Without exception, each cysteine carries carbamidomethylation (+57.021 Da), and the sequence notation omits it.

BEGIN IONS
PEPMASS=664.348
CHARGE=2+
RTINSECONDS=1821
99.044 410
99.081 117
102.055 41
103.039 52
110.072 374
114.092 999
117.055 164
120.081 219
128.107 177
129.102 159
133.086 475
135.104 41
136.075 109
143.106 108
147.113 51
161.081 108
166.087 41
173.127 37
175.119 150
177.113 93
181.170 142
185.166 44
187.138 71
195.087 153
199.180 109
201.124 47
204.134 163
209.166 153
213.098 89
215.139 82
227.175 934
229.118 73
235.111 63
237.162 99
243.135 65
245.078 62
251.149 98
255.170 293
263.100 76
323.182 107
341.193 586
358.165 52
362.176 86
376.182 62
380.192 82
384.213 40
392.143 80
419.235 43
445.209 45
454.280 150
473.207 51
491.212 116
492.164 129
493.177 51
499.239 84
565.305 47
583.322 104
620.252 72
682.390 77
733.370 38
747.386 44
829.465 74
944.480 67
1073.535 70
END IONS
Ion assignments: {"147.113": "y1", "204.134": "y2", "341.193": "y3", "454.280": "y4", "583.322": "y5", "682.390": "y6", "829.465": "y7", "944.480": "y8", "1073.535": "y9", "255.170": "b2", "384.213": "b3", "499.239": "b4", "129.102": "y1-H2O", "323.182": "y3-H2O", "565.305": "y5-H2O", "237.162": "b2-H2O", "114.092": "a1", "227.175": "a2", "195.087": "internal-HG", "201.124": "internal-VE-CO", "215.139": "internal-LE-CO", "229.118": "internal-VE", "243.135": "internal-LE", "245.078": "internal-ED", "251.149": "internal-IH", "380.192": "internal-EIH", "392.143": "internal-EDF", "491.212": "internal-EDFV", "102.055": "imm E", "110.072": "imm H", "120.081": "imm F"}
Peptide call: [Acetyl]-VLEDFVEIHGK (85%)
Mods: acetylation on the N-terminus
Calculated mass: 1326.6820 Da
Explained intensity: 61%
Backbone bonds with an ion: 9 of 10
Order taken from the database: V1-L2

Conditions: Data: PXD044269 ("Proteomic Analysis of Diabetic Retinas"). Sample organism: Mus musculus. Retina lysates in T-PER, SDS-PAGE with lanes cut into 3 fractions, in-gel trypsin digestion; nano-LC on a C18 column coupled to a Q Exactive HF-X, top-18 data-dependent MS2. Enzyme used for proteolysis: trypsin. The fragmentation method was HCD.